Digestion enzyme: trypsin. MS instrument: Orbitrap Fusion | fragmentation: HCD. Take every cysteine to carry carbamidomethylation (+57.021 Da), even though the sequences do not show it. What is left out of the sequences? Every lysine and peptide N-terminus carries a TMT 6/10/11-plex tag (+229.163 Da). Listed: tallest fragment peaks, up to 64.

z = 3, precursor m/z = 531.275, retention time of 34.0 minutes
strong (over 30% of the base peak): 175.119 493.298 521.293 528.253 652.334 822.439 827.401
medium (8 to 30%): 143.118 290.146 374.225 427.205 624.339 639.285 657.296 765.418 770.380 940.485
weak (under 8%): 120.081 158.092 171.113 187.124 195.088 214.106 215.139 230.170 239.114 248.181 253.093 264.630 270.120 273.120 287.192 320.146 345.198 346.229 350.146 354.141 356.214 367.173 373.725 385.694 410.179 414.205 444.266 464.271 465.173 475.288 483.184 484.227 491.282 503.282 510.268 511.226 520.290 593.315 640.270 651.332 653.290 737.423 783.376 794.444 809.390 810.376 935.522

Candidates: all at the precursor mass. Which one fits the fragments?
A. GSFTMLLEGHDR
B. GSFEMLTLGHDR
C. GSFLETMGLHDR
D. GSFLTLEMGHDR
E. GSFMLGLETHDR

GSFMLGLETHDR, listed as E.

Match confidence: very high, 99%
Assignments: 120.08 [immonium F]; 143.12 [internal LG-CO]; 158.09 [y1-NH3]; 171.11 [internal LG]; 175.12 [y1]; 214.11 [y3++]; 230.17 [cleaved tag]; 239.11 [internal TH]; 253.09 [internal HD]; 264.63 [y4++]; 273.12 [y2-NH3]; 287.19 [b1]; 290.15 [y2]; 320.15 [y5-H2O++]; 346.23 [a2]; 354.14 [internal THD]; 356.21 [b2-H2O]; 374.23 [b2]; 385.69 [y6++]; 410.18 [y3-NH3]; 414.21 [y7++]; 427.21 [y3]; 483.18 [internal ETHD]; 493.30 [a3]; 503.28 [b3-H2O]; 511.23 [y4-NH3]; 521.29 [b3]; 528.25 [y4]; 624.34 [a4]; 639.29 [y5-H2O]; 640.27 [y5-NH3]; 652.33 [b4]; 657.30 [y5]; 737.42 [a5]; 765.42 [b5]; 770.38 [y6]; 794.44 [a6]; 809.39 [y7-H2O]; 810.38 [y7-NH3]; 822.44 [b6]; 827.40 [y7]; 935.52 [b7]; 940.49 [y8]